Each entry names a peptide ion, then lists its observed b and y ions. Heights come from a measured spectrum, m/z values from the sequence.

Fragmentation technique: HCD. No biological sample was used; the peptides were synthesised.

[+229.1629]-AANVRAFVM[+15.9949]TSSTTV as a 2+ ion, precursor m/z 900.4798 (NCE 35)
118.086 / 11 [y1]
219.134 / 100 [y2]
301.207 / 69 [b1]
320.182 / 9 [y3]
372.244 / 36 [b2]
480.285 / 27 [b7^2]
486.287 / 36 [b3]
529.819 / 52 [b8^2]
585.356 / 24 [b4]
603.337 / 15 [b9^2]
653.861 / 20 [b10^2]
697.377 / 37 [b11^2]
740.893 / 56 [b12^2]
791.416 / 43 [b13^2]
841.940 / 33 [b14^2]
959.562 / 12 [b7]
1058.631 / 32 [b8]
1499.752 / 9 [y14]
1581.826 / 33 [b13]

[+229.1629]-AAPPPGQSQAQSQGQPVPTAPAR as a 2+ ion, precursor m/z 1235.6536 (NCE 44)
175.119 / 15 [y1]
301.207 / 100 [b1]
343.209 / 13 [y3]
372.244 / 57 [b2]
414.246 / 8 [y4]
469.297 / 12 [b3]
515.294 / 2 [y5]
612.346 / 31 [y6]
808.468 / 23 [y8]
936.526 / 3 [y9]
993.548 / 14 [y10]
1121.606 / 5 [y11]
1208.638 / 11 [y12]
1336.697 / 6 [y13]
1407.734 / 10 [y14]
1535.792 / 2 [y15]
1807.905 / 3 [y18]
1904.957 / 4 [y19]

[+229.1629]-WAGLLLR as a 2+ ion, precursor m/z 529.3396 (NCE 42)
175.119 / 100 [y1]
288.203 / 8 [y2]
401.287 / 3 [y3]
416.250 / 18 [b1]
487.287 / 10 [b2]
514.371 / 2 [y4]
544.308 / 43 [b3]
571.393 / 7 [y5]
642.430 / 18 [y6]
657.392 / 57 [b4]
770.476 / 22 [b5]

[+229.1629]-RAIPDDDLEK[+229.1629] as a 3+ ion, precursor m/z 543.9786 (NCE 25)
193.639 / 2 [b1^2]
229.158 / 3 [b2^2]
285.700 / 11 [b3^2]
309.705 / 3 [y3^2]
334.226 / 2 [b4^2]
376.276 / 22 [y1]
391.740 / 95 [b5^2]
449.253 / 81 [b6^2]
457.308 / 1 [b2]
505.318 / 39 [y2]
506.767 / 100 [b7^2]
530.772 / 10 [y7^2]
563.309 / 30 [b8^2]
570.393 / 5 [b3]
618.402 / 40 [y3]
627.830 / 20 [b9^2]
733.429 / 36 [y4]
782.472 / 2 [b5]
848.456 / 43 [y5]
897.499 / 2 [b6]
1012.526 / 6 [b7]
1060.536 / 7 [y7]

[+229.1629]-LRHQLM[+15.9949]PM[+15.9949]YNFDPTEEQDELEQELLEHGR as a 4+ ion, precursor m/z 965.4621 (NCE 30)
232.140 / 19 [y2]
369.199 / 31 [y3]
498.242 / 25 [y4]
512.800 / 12 [b6^2]
611.326 / 25 [y5]
612.323 / 12 [y10^2]
634.844 / 6 [b8^2]
724.410 / 25 [y6]
773.397 / 12 [b10^2]
798.387 / 6 [y13^2]
836.389 / 6 [b18^3]
846.931 / 12 [b11^2]
853.453 / 19 [y7]
879.403 / 12 [b19^3]
904.445 / 100 [b12^2]
981.511 / 31 [y8]
1003.495 / 19 [b14^2]
1024.592 / 6 [b6]
1026.479 / 19 [y17^2]
1068.016 / 19 [b15^2]
1110.554 / 44 [y9]
1132.537 / 19 [b16^2]
1223.638 / 19 [y10]
1254.080 / 12 [b18^2]
1318.602 / 12 [b19^2]
1352.680 / 6 [y11]
1467.707 / 12 [y12]

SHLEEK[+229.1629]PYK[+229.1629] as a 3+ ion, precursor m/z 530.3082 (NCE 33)
225.098 / 61 [b2]
318.700 / 2 [y3^2]
338.182 / 17 [b3]
376.276 / 9 [y1]
467.225 / 4 [b4]
477.266 / 28 [b6^2]
497.328 / 14 [y4^2]
539.339 / 3 [y2]
561.850 / 19 [y5^2]
596.267 / 3 [b5]
626.371 / 56 [y6^2]
636.392 / 36 [y3]
682.913 / 100 [y7^2]

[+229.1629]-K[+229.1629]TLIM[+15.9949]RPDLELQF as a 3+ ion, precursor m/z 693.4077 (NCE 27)
166.086 / 78 [y1]
294.145 / 44 [y2]
294.218 / 11 [b1^2]
401.284 / 33 [b3^2]
457.826 / 11 [b4^2]
715.434 / 33 [b8^2]
836.497 / 67 [b10^2]
893.039 / 100 [b11^2]
957.068 / 67 [b12^2]